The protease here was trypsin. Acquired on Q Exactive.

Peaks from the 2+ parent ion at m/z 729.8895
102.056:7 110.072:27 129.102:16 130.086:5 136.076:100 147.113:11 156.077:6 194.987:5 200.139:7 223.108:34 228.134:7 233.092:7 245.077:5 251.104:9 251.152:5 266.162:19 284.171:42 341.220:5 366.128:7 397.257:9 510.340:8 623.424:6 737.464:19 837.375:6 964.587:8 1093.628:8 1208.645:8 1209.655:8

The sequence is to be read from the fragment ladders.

With a charge of 2+, the precursor at m/z 729.8895 amounts to 1457.764 Da as a neutral molecule.

y series, reading in from the C-terminus, initial value water plus a proton (19.018):
y1 147.113: +128.095 = K
y2 284.171: +137.058 = H
y3 397.257: +113.086 = L/I
y4 510.340: +113.083 = L/I
y5 623.424: +113.084 = L/I
y6 737.464: +114.040 = N
y8 964.587: +227.123 = a gap that fits A + R, or L/I + N, or Q + V (order open)
y9 1093.628: +129.041 = E
y10 1208.645: +115.017 = D
What remains between the final y ion and the whole peptide (MH+)? 250.13 = a gap that fits H + L/I (order open)

Reading from the N-terminal end, the b series starts at a proton (1.007):
b2 251.104: +250.097 = a gap that fits S + Y (order open)
b3 366.128: +115.024 = D

That gives [gap 250.097]DE[gap 227.123]NLLLHK; these steps do not settle the rest. I and L are not distinguished.

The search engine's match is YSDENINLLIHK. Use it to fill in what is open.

250.097 = YS (calculated 250.095)
227.123 = NI (calculated 227.127)
The peptide's calculated mass is 1457.751 Da.

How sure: 99%
Annotated peaks:
y(1): 147.113
y(2): 284.171
y(3): 397.257
y(4): 510.340
y(5): 623.424
y(6): 737.464
y(8): 964.587
y(9): 1093.628
y(10): 1208.645
b(2): 251.104
b(3): 366.128
y(1)-H2O: 129.102
y(1)-NH3: 130.086
y(2)-H2O: 266.162
b(2)-H2O: 233.092
a(2): 223.108
internal NI-CO: 200.139
internal NI: 228.134
internal DE: 245.077
internal IH: 251.152
internal INL: 341.220
immonium E: 102.056
immonium H: 110.072
immonium Y: 136.076
y(10) 13C: 1209.655